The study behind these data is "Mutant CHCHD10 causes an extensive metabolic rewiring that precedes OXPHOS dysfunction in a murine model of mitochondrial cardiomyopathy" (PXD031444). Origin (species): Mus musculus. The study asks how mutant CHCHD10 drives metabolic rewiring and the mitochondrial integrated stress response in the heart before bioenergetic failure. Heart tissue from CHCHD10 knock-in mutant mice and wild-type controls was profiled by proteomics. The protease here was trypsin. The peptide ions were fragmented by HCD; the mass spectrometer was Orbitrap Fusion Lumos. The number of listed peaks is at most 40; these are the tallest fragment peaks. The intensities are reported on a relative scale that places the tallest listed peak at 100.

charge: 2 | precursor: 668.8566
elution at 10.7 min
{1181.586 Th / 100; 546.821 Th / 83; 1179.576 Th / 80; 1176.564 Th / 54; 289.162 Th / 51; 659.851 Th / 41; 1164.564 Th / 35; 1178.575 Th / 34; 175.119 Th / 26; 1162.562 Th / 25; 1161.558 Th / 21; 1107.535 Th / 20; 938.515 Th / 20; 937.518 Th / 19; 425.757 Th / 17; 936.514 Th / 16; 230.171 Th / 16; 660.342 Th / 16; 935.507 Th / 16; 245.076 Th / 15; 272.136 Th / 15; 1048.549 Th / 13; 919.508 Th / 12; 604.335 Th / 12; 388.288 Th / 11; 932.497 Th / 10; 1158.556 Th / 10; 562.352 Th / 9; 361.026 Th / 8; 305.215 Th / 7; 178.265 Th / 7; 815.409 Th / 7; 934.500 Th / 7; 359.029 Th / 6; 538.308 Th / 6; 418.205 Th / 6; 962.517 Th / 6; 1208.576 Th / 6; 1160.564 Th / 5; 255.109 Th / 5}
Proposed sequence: EDIEK(+304.21)ENR (confidence 99%)
Modified residues: a TMTpro tag on K5; Molecular formula: C49[13C]7H94N14[15N]2O21; Monoisotopic mass: 1335.6955 Da; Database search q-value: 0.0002; Residues whose order the peaks leave open: I3-E4
Fragment annotation:
y6^2+: 546.821
y2: 289.162
prec-H2O^2+: 659.851
y1: 175.119
y4^2+: 425.757
prec-NH3^2+: 660.342
b2: 245.076
y2-NH3: 272.136
b6: 1048.549
b5: 919.508
y7^2+: 604.335
tag ion: 305.215
y6-NH3^2+: 538.308
y3: 418.205
y5-NH3: 962.517